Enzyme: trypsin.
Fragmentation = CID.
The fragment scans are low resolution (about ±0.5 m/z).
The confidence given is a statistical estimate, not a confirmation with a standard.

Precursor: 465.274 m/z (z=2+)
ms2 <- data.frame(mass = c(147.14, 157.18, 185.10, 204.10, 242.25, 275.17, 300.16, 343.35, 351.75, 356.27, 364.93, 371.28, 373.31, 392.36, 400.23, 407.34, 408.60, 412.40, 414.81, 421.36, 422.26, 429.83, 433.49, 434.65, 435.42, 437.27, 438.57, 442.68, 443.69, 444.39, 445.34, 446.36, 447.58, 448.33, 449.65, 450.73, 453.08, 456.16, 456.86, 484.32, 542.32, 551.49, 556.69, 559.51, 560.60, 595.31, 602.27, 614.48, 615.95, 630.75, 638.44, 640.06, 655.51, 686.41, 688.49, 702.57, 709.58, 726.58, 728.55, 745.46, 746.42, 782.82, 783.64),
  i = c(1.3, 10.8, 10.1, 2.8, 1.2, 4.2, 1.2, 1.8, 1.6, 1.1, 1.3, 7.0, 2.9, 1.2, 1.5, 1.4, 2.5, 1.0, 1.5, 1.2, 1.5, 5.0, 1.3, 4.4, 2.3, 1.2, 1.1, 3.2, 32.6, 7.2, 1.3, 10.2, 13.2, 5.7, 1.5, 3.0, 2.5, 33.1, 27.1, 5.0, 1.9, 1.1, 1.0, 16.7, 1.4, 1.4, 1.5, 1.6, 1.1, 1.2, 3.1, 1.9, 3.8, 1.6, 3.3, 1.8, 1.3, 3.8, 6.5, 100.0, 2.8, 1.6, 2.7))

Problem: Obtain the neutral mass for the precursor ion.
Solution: First m/z − 1.00728, then × 2: 928.533 Da.

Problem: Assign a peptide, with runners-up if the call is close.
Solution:
- AIGEIK(carb)AGK (prob. 0.90)

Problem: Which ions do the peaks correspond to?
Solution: [(204.10, "y2"), (275.17, "y3"), (446.36, "y4"), (559.51, "y5"), (688.49, "y6"), (745.46, "y7"), (373.31, "y7++"), (429.83, "y8++"), (185.10, "b2"), (371.28, "b4"), (484.32, "b5"), (655.51, "b6"), (726.58, "b7"), (783.64, "b8"), (728.55, "y7-NH3"), (638.44, "b6-NH3"), (157.18, "a2"), (456.16, "parent-H2O++"), (560.60, "y5 isotope"), (746.42, "y7 isotope")]

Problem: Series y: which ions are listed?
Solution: y2, y3, y4, y5, y6, y7 and y8.

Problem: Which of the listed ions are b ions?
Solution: b2, b4, b5, b6, b7 and b8.

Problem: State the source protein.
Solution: Large ribosomal subunit protein uL1 (rplA, Q06797), residues 152 to 160.